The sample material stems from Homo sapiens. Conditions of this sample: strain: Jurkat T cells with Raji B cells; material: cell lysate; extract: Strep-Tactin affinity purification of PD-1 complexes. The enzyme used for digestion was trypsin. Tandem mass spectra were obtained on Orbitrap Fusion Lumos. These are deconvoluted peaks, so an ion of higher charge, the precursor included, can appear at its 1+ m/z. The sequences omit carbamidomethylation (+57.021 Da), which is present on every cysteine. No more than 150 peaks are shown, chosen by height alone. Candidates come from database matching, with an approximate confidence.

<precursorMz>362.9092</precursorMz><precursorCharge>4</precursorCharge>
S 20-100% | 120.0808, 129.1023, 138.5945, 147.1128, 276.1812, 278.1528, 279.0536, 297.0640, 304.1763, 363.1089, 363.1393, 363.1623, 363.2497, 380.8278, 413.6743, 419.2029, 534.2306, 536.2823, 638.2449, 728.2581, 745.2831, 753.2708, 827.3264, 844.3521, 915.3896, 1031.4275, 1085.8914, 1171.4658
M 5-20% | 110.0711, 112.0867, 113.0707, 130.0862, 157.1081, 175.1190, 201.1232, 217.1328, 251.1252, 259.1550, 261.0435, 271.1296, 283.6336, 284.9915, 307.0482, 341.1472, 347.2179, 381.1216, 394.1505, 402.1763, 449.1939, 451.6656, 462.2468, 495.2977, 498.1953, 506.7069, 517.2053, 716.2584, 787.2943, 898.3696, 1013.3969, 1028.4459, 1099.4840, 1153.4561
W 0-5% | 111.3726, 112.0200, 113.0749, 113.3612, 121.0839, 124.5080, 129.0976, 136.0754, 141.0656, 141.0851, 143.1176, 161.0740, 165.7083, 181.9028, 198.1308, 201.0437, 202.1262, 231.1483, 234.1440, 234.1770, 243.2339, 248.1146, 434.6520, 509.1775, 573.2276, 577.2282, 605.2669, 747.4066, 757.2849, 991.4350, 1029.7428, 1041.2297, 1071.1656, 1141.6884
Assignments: 147.1128 -> y1; 278.1528 -> y2; 745.2831 -> y6; 844.3521 -> y7; 915.3896 -> y8; 573.2276 -> y10++; 304.1763 -> b2; 419.2029 -> b3; 534.2306 -> b4; 605.2669 -> b5; 1171.4658 -> b10; 129.1023 -> y1-H2O; 130.0862 -> y1-NH3; 728.2581 -> y6-NH3; 827.3264 -> y7-NH3; 413.6743 -> y7-H2O++; 898.3696 -> y8-NH3; 449.1939 -> y8-H2O++; 1013.3969 -> y9-NH3; 506.7069 -> y9-H2O++; 638.2449 -> y11-NH3++; 402.1763 -> b3-NH3; 517.2053 -> b4-NH3; 1153.4561 -> b10-H2O; 577.2282 -> b10-H2O++; 276.1812 -> a2; 112.0867 -> Imm-R-NH3; 120.0808 -> Imm-F; 121.0839 -> Imm-F M+1
Candidates:
#1 RFDDAVVQSDMK with a calcium ion in place of two protons (+37.947 Da); the site is not settled (prob. 90%)
Protein match: Heat shock cognate 71 kDa protein (HSPA8, P11142)
Organism: Homo sapiens